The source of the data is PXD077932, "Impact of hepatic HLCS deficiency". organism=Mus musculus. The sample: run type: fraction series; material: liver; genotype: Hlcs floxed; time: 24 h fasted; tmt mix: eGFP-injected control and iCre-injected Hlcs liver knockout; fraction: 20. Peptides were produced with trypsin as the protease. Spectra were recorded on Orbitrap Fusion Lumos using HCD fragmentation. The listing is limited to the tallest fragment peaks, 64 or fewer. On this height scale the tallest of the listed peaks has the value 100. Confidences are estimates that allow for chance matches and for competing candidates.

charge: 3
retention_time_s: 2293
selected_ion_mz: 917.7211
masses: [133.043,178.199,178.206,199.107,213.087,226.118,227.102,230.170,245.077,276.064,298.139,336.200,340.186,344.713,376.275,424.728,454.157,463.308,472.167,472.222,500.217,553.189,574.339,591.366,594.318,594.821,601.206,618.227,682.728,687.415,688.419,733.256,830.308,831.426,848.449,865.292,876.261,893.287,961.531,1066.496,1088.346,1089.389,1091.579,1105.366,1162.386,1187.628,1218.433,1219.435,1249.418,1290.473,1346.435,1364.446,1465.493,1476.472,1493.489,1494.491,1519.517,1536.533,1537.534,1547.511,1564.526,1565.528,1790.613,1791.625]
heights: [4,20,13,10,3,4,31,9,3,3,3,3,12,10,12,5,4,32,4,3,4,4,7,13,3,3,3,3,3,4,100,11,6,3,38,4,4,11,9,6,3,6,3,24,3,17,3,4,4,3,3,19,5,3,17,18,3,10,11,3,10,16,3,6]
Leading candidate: C(+57.02)DGERDC(+57.02)PDGSDEAPEIC(+57.02)PQSK(+229.16) (very high)
Molecular formula: C105[13C]4H172N31[15N]O45S3; Calculated mass: 2750.1421 Da; Mass error: -0.2 ppm; Explained intensity: 88%; Bond coverage: 16 of 21; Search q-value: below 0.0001; Protein match: Prolow-density lipoprotein receptor-related protein 1 (Lrp1, Q91ZX7); Organism: Mus musculus
Labelled peaks:
mz,ion
376.275,y1 +K(+229.16)
463.308,y2 +S
591.366,y3 +Q
688.419,y4 +P
344.713,y4++
848.449,y5 +C(+57.02)
424.728,y5++
961.531,y6 +I
1187.628,y8 +PE
594.318,y8++
276.064,b2 +C(+57.02)D
618.227,b5 +GER
733.256,b6 +D
893.287,b7 +C(+57.02)
1105.366,b9 +PD
553.189,b9++
1162.386,b10 +G
1249.418,b11 +S
1364.446,b12 +D
682.728,b12++
1493.489,b13 +E
1564.526,b14 +A
1790.613,b16 +PE
574.339,y3-NH3
336.200,y4-NH3++
831.426,y5-NH3
601.206,b5-NH3
876.261,b7-NH3
1088.346,b9-NH3
1346.435,b12-H2O
1476.472,b13-NH3
1547.511,b14-NH3
133.043,a1
865.292,a7
1465.493,a13
1536.533,a14
199.107,int PE-CO
213.087,int PD
226.118,int PQ
227.102,int PE
245.077,int DE
298.139,int EAP
340.186,int PEI
472.167,int PDGSD
500.217,int PEIC(+57.02)
230.170,whole tag
594.821,y8++ isotope
1494.491,b13 isotope
1537.534,a14 isotope
1565.528,b14 isotope
1791.625,b16 isotope